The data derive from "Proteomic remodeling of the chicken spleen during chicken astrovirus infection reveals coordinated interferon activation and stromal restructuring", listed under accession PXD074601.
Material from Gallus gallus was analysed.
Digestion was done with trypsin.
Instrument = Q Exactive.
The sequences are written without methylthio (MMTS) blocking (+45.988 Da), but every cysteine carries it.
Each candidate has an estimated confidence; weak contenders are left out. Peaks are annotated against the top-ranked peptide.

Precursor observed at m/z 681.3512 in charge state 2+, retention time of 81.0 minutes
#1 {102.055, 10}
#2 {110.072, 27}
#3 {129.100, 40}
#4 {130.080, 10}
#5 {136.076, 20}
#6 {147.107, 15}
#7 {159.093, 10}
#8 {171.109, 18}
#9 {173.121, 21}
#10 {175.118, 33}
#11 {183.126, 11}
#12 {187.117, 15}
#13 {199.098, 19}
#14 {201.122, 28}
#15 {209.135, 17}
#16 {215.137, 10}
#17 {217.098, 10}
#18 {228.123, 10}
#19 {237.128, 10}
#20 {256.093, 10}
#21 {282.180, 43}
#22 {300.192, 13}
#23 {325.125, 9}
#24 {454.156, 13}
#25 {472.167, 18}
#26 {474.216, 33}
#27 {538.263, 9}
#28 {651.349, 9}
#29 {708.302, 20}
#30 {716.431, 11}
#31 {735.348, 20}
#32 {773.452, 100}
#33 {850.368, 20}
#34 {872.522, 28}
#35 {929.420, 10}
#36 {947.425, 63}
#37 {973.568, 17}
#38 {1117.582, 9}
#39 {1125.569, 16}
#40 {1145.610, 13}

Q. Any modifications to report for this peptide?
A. No modification to report.

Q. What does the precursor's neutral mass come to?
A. The value is 1360.688 Da, the product of (m/z − 1.00728) and 2.

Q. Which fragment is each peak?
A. 175.118 -> y1 | 716.431 -> y6 | 773.452 -> y7 | 872.522 -> y8 | 973.568 -> y9 | 1145.610 -> y11 | 256.093 -> b3-H2O | 472.167 -> b5-H2O | 102.055 -> a1 | 282.180 -> int SLV-H2O | 300.192 -> int SLV

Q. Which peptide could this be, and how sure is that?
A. ESGDTVGSLVLER (0.99)

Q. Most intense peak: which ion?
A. m/z 773.452, ion y7, the last 7 residues (GSLVLER), charge 1+.

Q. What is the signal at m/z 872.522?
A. m/z 872.522 is labelled y8, which refers to the last 8 residues (VGSLVLER), charge 1+.